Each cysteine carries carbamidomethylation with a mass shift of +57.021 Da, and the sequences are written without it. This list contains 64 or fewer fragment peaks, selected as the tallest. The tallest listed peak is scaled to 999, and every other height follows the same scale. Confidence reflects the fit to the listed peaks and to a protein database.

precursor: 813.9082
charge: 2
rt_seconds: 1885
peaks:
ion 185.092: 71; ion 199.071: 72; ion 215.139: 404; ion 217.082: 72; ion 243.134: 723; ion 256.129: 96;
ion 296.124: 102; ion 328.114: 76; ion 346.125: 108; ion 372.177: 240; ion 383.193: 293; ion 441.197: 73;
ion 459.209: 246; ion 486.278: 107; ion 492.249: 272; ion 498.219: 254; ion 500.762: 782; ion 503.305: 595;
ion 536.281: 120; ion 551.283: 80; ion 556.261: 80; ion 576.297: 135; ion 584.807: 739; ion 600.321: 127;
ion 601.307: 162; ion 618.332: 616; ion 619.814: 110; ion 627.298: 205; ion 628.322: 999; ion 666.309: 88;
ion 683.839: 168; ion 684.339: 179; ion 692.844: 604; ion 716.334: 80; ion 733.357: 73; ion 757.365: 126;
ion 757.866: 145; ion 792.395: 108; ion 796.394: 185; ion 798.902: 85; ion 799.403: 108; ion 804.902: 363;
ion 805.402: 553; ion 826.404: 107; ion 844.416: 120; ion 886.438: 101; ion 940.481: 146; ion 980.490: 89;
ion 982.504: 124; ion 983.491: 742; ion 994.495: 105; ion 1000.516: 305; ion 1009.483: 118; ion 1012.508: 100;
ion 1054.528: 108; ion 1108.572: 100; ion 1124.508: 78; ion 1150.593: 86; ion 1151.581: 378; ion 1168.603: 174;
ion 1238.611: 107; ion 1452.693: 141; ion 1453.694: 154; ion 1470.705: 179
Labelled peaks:
y4: 503.31
y5 +D: 618.33
y6 +D: 733.36
y9 +PGL: 1000.52
y9++: 500.76
y10++ +A: 536.28
y11 +P: 1168.60
y11++: 584.81
y12++ +S: 628.32
y13++ +E: 692.84
y14++ +E: 757.37
b2 +LE: 243.13
b3 +E: 372.18
b4 +S: 459.21
b5 +P: 556.26
b6 +A: 627.30
b10: 1009.48
b11 +D: 1124.51
b14 +ATR: 1452.69
y4-NH3: 486.28
y5-H2O: 600.32
y5-NH3: 601.31
y6-NH3: 716.33
y8-NH3: 886.44
y9-H2O: 982.50
y9-NH3: 983.49
y9-NH3++: 492.25
y10-NH3: 1054.53
y11-H2O: 1150.59
y11-NH3: 1151.58
y11-NH3++: 576.30
y12-NH3: 1238.61
y12-NH3++: 619.81
y13-H2O++: 683.84
b4-H2O: 441.20
a2: 215.14
p-H2O++: 804.90
internal SP: 185.09
internal ES-H2O: 199.07
internal ES: 217.08
internal SPA: 256.13
internal EES-H2O: 328.11
internal EES: 346.13
internal PGLD: 383.19
internal PGLDD: 498.22
internal PAPGLD: 551.28
y13-H2O++ isotope: 684.34
y14++ isotope: 757.87
p-H2O++ isotope: 805.40
b14 isotope: 1453.69
Interpretation: LEESPAPGLDDATRR
Match confidence: secure
PTMs: none
Elemental formula: C67H111N21O26
Monoisotopic mass: 1625.8009 Da
Precursor mass error: +0.6 ppm
Intensity explained: 89%
Cleavages seen: 10 of 14
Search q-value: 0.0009
Source protein: Acetyl-CoA hydrolase (CTHT_0015140, G0S1X1)
Residues: 931-945
Protein's organism: Chaetomium thermophilum
Precursor neutral mass: 1625.802 Da
Order taken from the database: P7-L9, A12-R14

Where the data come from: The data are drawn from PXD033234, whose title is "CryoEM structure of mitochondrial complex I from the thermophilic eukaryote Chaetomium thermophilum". The sample comes from Thermochaetoides thermophila. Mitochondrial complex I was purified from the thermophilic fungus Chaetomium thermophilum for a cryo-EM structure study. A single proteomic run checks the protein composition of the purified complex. Sample details: material: purified mitochondrial complex I. Protein cleavage by trypsin. Instrument: Orbitrap Fusion Lumos (fragmentation by HCD).